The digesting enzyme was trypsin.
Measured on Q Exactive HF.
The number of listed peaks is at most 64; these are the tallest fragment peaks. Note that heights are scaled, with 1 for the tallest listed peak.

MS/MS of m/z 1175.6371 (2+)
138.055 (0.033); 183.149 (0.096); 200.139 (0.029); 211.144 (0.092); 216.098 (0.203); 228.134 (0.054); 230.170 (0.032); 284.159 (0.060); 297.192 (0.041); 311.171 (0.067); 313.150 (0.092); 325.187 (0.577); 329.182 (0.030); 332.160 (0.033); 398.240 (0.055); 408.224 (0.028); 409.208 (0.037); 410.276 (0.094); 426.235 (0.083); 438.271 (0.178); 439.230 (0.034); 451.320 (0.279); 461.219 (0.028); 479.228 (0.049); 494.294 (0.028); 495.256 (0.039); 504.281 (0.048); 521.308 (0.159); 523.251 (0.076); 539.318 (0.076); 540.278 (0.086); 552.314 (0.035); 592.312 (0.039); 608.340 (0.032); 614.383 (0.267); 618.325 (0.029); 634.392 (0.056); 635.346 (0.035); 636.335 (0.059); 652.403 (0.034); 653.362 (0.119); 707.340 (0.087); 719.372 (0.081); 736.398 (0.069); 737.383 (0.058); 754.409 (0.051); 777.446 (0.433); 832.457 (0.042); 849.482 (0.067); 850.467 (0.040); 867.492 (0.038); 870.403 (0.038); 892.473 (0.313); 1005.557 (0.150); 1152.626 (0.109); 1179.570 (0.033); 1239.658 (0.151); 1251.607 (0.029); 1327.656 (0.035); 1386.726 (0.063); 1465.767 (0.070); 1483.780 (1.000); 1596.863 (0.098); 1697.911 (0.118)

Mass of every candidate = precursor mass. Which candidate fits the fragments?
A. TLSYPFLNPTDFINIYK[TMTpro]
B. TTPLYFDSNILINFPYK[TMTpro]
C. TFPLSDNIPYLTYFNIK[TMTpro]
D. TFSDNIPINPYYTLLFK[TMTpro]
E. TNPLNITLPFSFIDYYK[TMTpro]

Best fit: E
b and y ions with a match: 2 for A, 2 for B, 1 for C, 1 for D and 18 for E.

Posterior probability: 99%
Peak identities:
y9: 1483.78
internal NPL: 325.19
y3: 777.45
y4: 892.47
y1: 451.32
y2: 614.38
b2: 216.10
internal PLNI: 438.27
y7: 1239.66
y5: 1005.56
b6: 653.36
y11: 1697.91
y6: 1152.63
y10: 1596.86
internal PL-CO: 183.15
internal PL: 211.14
b3: 313.15
internal PFSFID: 707.34
b5: 540.28
b4: 426.24
internal PLNIT: 539.32
b5-NH3: 523.25
y9-H2O: 1465.77
b7-H2O: 736.40
b8-H2O: 849.48
internal NIT-H2O: 311.17
y8: 1386.73
b6-NH3: 636.34
b7-NH3: 737.38
a4: 398.24
internal LN: 228.13
b7: 754.41
internal PFSF: 479.23
b8-NH3: 850.47
internal PFSFI: 592.31
b8: 867.49
b4-NH3: 409.21
b6-H2O: 635.35
internal NPLN: 439.23
internal PLNITL: 652.40
internal PFS: 332.16
internal NIT: 329.18
internal LN-CO: 200.14
b4-H2O: 408.22